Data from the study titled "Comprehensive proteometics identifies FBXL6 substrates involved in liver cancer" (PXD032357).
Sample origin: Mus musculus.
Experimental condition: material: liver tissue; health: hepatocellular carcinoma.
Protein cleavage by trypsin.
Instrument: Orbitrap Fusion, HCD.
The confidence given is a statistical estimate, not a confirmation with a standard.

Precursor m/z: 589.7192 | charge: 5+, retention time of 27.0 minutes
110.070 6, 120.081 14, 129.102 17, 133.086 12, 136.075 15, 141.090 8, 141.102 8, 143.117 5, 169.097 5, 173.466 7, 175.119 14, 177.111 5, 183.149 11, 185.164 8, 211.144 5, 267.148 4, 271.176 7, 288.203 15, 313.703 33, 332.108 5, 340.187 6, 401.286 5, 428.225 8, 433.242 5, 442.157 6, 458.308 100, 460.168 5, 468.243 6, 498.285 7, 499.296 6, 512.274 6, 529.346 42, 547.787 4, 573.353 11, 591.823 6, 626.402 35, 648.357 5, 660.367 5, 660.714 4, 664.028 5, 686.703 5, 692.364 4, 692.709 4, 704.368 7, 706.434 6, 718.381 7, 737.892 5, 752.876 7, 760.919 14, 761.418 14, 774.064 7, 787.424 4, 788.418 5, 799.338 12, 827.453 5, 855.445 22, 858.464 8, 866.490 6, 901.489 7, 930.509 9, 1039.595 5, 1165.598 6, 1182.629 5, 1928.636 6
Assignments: y1 175.119 | y2 288.203 | y3 401.286 | y4 458.308 | y5 529.346 | y6 626.402 | y6^2 313.703 | b6 718.381 | b7 855.445 | b7^2 428.225 | b9^2 512.274 | b10^2 547.787 | b11 1165.598 | b12^2 704.368 | b13^2 760.919 | b16^2 930.509 | b18^3 692.364 | y2-NH3 271.176 | b2-NH3 211.144 | b8-NH3^2 468.243 | a7 827.453 | int(PA-CO) 141.102 | int(PA) 169.097 | int(SED) 332.108 | int(PLE) 340.187 | int(QSED) 460.168 | Imm-H 110.070 | Imm-F 120.081 | b13^2 13C 761.418
Candidates:
- KVQFSQHPAAAK(gg)LPLEQSEDPAGLIR: very high, 99%
Molecular formula: C130H210N38O40
Precursor mass error: +1.0 ppm
Share of listed intensity explained: 63%
Cleavages seen: 15 of 25
Observed mass: 2943.560 Da
Residues the ladder does not order: K1-Q6, P8-A9, P14-E16, Q17-S18, E19-D20